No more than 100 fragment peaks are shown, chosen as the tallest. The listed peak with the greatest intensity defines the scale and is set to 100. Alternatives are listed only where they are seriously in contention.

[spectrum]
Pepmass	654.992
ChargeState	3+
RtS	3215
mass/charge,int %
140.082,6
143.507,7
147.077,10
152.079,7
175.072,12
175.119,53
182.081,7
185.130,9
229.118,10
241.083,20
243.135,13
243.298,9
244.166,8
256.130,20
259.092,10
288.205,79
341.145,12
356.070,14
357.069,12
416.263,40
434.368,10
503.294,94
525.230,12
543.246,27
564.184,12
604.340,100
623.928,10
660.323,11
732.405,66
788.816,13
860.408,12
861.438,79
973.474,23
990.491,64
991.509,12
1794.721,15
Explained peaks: y1 +R = 175.119 | y2 +L = 288.205 | y3 +Q = 416.263 | y4 +S = 503.294 | y5 +T = 604.340 | y6 +Q = 732.405 | y7 +E = 861.438 | y8 +E = 990.491 | b2 +SS = 175.072 | b7 = 660.323 | b9 +EA = 860.408 | b10 +I = 973.474 | b3-H2O = 256.130 | b6-H2O = 543.246 | a2 = 147.077 | internal-AI = 185.130 | internal-VE = 229.118 | internal-EE-H2O = 241.083 | internal-IE = 243.135 | internal-EE = 259.092
Sequence: SSVESAVEAIEEQTSQLR (very strong, 99%)
Chemical formula: C80H135N23O34
Matched intensity: 82%
Organism: Homo sapiens

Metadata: organism=Homo sapiens. Dissociation method: HCD.